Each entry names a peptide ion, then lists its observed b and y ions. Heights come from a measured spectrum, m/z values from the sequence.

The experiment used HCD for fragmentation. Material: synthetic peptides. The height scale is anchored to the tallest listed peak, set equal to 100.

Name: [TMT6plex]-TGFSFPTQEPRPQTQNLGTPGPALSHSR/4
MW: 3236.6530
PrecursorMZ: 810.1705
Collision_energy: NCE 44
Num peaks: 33
175.119 29 y1+
200.109 2 y3++
262.151 14 y2+
300.167 2 y5++
331.218 22 b1+
335.685 2 y6++
384.212 12 y7++
388.239 34 b2+
399.210 15 y3+
412.722 4 y8++
461.249 4 y9++
486.242 44 y4+
535.308 60 b3+
599.326 35 y5+
622.340 100 b4+
670.363 37 y6+
739.385 6 b11++
767.416 32 y7+
769.408 63 b5+
824.437 54 y8+
851.941 2 b13++
866.461 4 b6+
902.465 4 b14++
921.490 78 y9+
966.494 6 b15++
967.509 11 b7+
1007.532 4 y19++
1022.538 3 y10+
1023.516 9 b16++
1079.559 16 y11+
1095.567 7 b8+
1224.610 14 b9+
1306.686 2 y13+

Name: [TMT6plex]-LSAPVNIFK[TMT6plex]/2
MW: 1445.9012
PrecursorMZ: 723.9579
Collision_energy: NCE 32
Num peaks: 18
343.254 72 b1+
376.276 50 y1+
430.286 55 b2+
473.800 6 y6++
501.323 100 b3+
509.318 2 y7++
523.344 46 y2+
598.376 4 b4+
636.428 12 y3+
697.445 19 b5+
750.471 23 y4+
811.488 23 b6+
849.540 8 y5+
924.572 22 b7+
946.592 100 y6+
1017.629 17 y7+
1071.640 11 b8+
1104.661 45 y8+

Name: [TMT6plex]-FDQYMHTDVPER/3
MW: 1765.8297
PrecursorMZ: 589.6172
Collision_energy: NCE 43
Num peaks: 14
175.119 58 y1+
304.162 4 y2+
377.239 15 b1+
401.214 35 y3+
427.212 5 y7++
492.266 98 b2+
500.283 100 y4+
615.310 16 y5+
620.324 100 b3+
634.284 4 b8++
716.357 30 y6+
783.387 57 b4+
853.416 12 y7+
914.428 20 b5+

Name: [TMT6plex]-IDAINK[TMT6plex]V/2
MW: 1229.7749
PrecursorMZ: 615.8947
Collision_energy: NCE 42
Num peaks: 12
118.086 4 y1+
343.254 42 b1+
458.281 100 b2+
475.344 31 y2+
529.318 64 b3+
557.355 6 b6++
589.387 44 y3+
642.402 33 b4+
702.471 12 y4+
756.445 22 b5+
773.508 39 y5+
888.535 22 y6+

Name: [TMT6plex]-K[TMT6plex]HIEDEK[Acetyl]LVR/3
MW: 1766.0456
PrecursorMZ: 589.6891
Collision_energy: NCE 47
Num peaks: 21
175.119 100 y1+
274.187 11 y2+
294.218 23 b1++
362.747 48 b2++
387.271 10 y3+
419.289 13 b3++
483.810 12 b4++
541.324 50 b5++
557.377 19 y4+
587.428 19 b1+
590.820 2 y9++
605.845 13 b6++
686.420 33 y5+
690.898 3 b7++
724.487 5 b2+
801.446 12 y6+
930.489 13 y7+
1043.573 10 y8+
1081.641 4 b5+
1180.632 9 y9+
1210.683 3 b6+

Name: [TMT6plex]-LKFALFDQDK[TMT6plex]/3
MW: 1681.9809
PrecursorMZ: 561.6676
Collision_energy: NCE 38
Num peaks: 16
309.712 11 b3++
310.184 4 y3++
343.254 3 b1+
345.231 4 b4++
376.276 100 y1+
471.349 80 b2+
491.303 68 y2+
618.418 59 b3+
619.361 55 y3+
689.455 82 b4+
734.388 76 y4+
802.539 35 b5+
881.457 45 y5+
949.607 5 b6+
994.541 9 y6+
1064.634 4 b7+

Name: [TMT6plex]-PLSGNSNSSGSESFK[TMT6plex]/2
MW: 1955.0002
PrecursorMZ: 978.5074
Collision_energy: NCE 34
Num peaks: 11
376.276 42 y1+
440.307 33 b2+
523.344 8 y2+
527.339 17 b3+
584.361 8 b4+
610.376 25 y3+
698.403 17 b5+
883.472 8 y6+
899.478 8 b7+
970.504 100 y7+
1057.536 8 y8+

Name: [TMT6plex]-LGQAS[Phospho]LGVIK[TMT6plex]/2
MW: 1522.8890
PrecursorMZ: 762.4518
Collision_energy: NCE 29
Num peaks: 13
343.254 51 b1+
376.276 100 y1+
400.276 21 b2+
489.360 49 y2+
528.334 39 b3+
588.428 13 y3+
599.371 24 b4+
645.450 44 y4+
758.534 49 y5+
936.475 3 b7+
1035.544 9 b8+
1148.628 12 b9+
1181.649 7 y9+

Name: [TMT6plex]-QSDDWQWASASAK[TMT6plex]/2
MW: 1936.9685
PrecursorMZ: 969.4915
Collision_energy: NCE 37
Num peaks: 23
358.229 31 b1+
376.276 44 y1+
445.261 13 b2+
447.313 23 y2+
534.345 31 y3+
560.288 42 b3+
605.382 21 y4+
675.315 100 b4+
692.414 39 y5+
763.451 32 y6+
861.394 22 b5+
949.530 29 y7+
989.453 48 b6+
1077.589 11 y8+
1175.532 15 b7+
1246.569 12 b8+
1263.668 13 y9+
1333.601 7 b9+
1378.695 8 y10+
1404.638 3 b10+
1491.670 4 b11+
1562.707 2 b12+
1580.754 6 y12+